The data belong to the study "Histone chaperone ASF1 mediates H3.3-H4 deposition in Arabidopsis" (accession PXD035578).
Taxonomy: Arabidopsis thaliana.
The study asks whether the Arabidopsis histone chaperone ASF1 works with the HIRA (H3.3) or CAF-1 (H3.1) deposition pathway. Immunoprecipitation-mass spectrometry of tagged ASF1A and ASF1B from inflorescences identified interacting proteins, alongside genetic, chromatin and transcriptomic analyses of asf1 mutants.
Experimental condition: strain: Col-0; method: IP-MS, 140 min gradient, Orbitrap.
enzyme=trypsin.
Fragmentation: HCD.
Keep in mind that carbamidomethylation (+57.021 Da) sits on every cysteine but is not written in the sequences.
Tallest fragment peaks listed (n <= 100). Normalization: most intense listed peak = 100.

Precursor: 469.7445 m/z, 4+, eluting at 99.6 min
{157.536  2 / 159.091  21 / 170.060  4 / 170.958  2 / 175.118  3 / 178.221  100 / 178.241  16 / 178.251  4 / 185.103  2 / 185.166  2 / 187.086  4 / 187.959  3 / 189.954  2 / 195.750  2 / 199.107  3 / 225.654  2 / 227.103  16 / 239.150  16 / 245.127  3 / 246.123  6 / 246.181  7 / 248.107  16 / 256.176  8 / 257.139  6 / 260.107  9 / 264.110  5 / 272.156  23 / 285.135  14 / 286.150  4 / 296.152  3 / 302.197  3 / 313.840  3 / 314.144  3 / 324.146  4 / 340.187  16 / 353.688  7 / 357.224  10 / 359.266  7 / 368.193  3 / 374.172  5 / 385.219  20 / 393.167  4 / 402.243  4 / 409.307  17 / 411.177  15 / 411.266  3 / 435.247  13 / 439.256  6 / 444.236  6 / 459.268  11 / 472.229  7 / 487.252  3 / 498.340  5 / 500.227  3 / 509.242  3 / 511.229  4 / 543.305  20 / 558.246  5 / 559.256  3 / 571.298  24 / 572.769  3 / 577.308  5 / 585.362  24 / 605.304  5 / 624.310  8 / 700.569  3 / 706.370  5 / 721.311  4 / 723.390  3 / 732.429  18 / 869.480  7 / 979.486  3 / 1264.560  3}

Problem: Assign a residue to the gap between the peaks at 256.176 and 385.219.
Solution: For a gap of 129.043, the match is glutamate (E), with residue mass 129.043.

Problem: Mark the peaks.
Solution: 571.298 [b4+]; 585.362 [y5+]; 159.091 [immonium W]; 543.305 [a4+]; 385.219 [b3+]; 732.429 [y6+]; 239.150 [b2-NH3+]; 340.187 [int PEL]; 411.177 [int SWH]; 435.247 [y7++]; 357.224 [a3+]; 256.176 [b2+]; 472.229 [int REW]; 246.181 [y2+]; 869.480 [y7+]; 359.266 [y3+]; 439.256 [int PELV]; 558.246 [int SWHF]; 374.172 [int FPE]; 511.229 [int HFPE]; 393.167 [int SWH-H2O]; 286.150 [b4++]; 572.769 [b8++]; 487.252 [int FPEL]; 368.193 [b3-NH3+]

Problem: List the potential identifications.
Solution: VREWYSWHFPELVK
Certainty: near certain